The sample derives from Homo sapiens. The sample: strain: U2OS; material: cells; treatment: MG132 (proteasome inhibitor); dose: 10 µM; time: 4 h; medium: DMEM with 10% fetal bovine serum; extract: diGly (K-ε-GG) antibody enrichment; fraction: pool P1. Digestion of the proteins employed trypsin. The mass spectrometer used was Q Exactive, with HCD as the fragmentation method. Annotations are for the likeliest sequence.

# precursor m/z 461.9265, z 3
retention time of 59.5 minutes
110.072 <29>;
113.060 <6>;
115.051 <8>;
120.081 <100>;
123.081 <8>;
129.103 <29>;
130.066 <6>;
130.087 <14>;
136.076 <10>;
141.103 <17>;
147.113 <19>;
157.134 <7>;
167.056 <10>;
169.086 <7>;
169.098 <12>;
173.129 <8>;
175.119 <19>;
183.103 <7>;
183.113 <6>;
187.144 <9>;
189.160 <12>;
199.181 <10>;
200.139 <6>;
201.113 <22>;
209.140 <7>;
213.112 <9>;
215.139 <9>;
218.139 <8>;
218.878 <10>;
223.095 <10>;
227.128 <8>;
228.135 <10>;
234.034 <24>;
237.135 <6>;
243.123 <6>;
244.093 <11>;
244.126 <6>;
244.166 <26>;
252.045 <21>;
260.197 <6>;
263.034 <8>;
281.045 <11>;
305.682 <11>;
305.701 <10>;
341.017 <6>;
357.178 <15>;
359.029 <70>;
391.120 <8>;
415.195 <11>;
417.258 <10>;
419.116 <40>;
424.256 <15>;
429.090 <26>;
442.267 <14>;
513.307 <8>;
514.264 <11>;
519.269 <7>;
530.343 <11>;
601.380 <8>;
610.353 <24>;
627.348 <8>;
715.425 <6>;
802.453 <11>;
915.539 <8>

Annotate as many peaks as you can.
147.113 y1, 244.166 y2, 442.267 y4, 513.307 y5, 610.353 y6, 305.682 y6²⁺, 415.195 b3, 514.264 b4, 627.348 b5, 129.103 y1-H2O, 130.087 y1-NH3, 424.256 y4-H2O, 120.081 imm(F)

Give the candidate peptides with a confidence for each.
DGK[GG]VIFPAPTPK, probability 0.99

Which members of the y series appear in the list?
y1, y2, y4, y5 and y6.

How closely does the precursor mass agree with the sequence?
Against the calculated m/z of 461.9259, the error is +1.3 ppm.

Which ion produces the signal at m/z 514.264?
Peak at m/z 514.264, assigned b4: the first 4 residues (DGKV), charge 1+.

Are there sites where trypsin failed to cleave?
No, none.